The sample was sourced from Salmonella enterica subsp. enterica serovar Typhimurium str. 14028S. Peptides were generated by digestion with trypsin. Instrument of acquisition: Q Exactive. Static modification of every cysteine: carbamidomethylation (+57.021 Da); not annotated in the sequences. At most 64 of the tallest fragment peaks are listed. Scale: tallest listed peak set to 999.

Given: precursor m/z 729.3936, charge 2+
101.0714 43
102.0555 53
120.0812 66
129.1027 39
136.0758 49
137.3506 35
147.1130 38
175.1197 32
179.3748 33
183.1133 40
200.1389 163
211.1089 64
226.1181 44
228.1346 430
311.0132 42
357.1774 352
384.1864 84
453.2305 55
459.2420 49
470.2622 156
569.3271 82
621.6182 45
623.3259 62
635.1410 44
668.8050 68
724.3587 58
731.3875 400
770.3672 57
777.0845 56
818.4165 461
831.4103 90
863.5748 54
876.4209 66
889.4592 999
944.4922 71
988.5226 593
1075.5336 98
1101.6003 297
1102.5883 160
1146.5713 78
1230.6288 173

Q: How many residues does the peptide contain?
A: The peptide is 13 residues long.

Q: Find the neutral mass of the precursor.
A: 1456.773 Da. Working: subtract the proton mass 1.00728 from the m/z, then multiply by 2.

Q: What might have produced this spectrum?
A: NLELVASPSIMQR
Probability: 99%

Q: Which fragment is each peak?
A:
y1	175.1197
y6	731.3875
y7	818.4165
y8	889.4592
y9	988.5226
y10	1101.6003
b2	228.1346
b3	357.1774
b4	470.2622
b5	569.3271
b2-NH3	211.1089
b4-NH3	453.2305
a2	200.1389
immonium Q	101.0714
immonium E	102.0555

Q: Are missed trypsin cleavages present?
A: None.